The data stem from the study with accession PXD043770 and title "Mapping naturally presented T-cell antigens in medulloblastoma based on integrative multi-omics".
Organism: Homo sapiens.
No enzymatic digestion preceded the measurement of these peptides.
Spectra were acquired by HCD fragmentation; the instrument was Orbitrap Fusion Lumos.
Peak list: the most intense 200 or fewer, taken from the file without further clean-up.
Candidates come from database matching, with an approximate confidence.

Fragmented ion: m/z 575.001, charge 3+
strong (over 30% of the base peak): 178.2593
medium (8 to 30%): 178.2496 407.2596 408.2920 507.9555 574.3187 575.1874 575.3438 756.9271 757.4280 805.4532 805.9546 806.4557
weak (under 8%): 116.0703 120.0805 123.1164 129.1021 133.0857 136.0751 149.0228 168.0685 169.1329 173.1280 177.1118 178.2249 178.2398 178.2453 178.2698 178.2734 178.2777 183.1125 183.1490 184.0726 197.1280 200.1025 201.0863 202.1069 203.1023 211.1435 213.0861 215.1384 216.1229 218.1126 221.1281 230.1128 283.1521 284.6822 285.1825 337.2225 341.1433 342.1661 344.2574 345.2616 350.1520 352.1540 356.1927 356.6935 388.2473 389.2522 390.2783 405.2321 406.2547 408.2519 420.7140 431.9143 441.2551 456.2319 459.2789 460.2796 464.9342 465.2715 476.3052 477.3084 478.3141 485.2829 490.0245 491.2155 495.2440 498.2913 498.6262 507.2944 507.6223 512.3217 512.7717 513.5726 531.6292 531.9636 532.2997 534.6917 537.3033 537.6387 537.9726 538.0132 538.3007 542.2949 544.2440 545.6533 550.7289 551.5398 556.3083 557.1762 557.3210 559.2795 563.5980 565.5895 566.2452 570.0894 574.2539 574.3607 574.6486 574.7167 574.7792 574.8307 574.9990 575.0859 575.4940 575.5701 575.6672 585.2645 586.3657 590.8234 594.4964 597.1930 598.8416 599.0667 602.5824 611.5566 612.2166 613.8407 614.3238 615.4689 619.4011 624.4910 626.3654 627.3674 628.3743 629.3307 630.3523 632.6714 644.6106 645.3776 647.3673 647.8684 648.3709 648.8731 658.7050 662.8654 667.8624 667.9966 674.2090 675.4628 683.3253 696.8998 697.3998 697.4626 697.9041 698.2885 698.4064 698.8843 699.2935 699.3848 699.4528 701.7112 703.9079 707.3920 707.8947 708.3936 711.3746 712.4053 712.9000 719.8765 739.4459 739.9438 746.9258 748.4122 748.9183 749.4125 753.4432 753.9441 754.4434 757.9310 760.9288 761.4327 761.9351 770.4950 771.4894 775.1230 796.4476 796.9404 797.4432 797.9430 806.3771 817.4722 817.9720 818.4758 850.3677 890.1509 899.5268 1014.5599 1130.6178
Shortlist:
- LPVGRSVDEALRLVQA (99%)
Monoisotopic mass: 1721.9788 Da; Cleavages seen: 12 of 15; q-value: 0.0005
Ion assignments:
805.4532,y15^2
805.9546,y15^2 M+1
756.9271,y14^2
757.4280,y14^2 M+1
806.4557,y15^2 M+2
707.3920,y13^2
753.9441,b14^2 M+1
537.3033,y15^3
753.4432,b14^2
707.8947,y13^2 M+1
757.9310,y14^2 M+2
537.6387,y15^3 M+1
557.3210,y10^2
537.9726,y15^3 M+2
183.1490,a2
817.4722,b15^2
817.9720,b15^2 M+1
796.9404,y15-NH3^2
211.1435,b2
647.3673,b12^2
748.4122,y14-NH3^2
201.0863,y2-NH3
708.3936,y13^2 M+2
703.9079,b13^2
200.1025,y2-H2O
699.4528,y6
797.4432,y15-NH3^2 M+1
218.1126,y2
754.4434,b14^2 M+2
748.9183,y14-NH3^2 M+1
899.5268,y8
574.9990,prec^3
818.4758,b15^2 M+2
797.9430,y15-NH3^2 M+2
698.8843,y13-NH3^2
647.8684,b12^2 M+1
796.4476,y15-H2O^2
586.3657,y5
1014.5599,y9
512.7717,b10^2